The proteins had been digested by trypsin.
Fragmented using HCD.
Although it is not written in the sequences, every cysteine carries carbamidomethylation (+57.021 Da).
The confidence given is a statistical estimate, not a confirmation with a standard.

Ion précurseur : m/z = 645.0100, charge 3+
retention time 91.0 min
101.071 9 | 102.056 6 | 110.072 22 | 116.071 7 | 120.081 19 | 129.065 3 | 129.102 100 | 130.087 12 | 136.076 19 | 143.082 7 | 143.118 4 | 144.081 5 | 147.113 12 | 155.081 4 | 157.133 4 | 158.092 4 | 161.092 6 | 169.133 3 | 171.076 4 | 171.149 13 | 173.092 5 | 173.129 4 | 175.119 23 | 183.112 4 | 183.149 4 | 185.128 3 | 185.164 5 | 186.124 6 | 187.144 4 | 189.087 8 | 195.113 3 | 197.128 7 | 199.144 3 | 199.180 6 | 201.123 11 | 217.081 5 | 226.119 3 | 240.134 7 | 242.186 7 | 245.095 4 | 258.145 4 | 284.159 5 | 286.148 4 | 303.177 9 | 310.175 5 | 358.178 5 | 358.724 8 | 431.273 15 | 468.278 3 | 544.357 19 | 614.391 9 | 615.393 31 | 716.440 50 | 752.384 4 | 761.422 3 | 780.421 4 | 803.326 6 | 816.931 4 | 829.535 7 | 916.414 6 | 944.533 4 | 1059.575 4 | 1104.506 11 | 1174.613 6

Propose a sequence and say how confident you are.
STIKTDLDDDITALKQR
Assignment confidence: confident
Could also be: none found

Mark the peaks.
y6+ 716.440 | y5+ 615.393 | y1+ 175.119 | y4+ 544.357 | y3+ 431.273 | b10+ 1104.506 | y2+ 303.177 | Imm-Q 101.071 | y6++ 358.724 | b2+ 189.087 | y10+ 1174.613 | a2+ 161.092 | b3-H2O+ 284.159 | y13++ 752.384 | y9+ 1059.575 | y2-NH3+ 286.148 | y1-NH3+ 158.092 | b2-H2O+ 171.076